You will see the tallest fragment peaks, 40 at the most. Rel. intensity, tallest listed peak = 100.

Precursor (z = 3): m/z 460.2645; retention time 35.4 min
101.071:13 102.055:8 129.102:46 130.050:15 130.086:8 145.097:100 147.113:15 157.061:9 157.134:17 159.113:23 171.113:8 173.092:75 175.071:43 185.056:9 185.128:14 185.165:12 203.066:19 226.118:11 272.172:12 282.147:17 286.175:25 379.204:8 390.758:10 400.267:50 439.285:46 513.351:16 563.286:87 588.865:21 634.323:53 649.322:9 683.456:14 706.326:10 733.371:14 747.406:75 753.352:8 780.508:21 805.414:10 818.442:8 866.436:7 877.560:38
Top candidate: DSGNKPPGLLPRK
ID confidence: 99%
Other candidates: nothing close
Mass error: -0.9 ppm | Protein: Glutathione S-transferase kappa 1 (GSTK1, Q9Y2Q3) | Position in protein: 50-62
Peak annotations: y1 = 147.11 | y3 = 400.27 | y4 = 513.35 | y6 = 683.46 | y7 = 780.51 | y7++ = 390.76 | y8 = 877.56 | y8++ = 439.29 | y11++ = 588.87 | b2 = 203.07 | b8 = 753.35 | b9 = 866.44 | y1-H2O = 129.10 | y1-NH3 = 130.09 | b2-H2O = 185.06 | a2 = 175.07

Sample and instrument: Sample: Homo sapiens. The sample: material: brain; extract: sarkosyl-insoluble fraction; method: label-free LC-MS/MS, Q Exactive Plus. Protease used: trypsin. The method of fragmentation was HCD.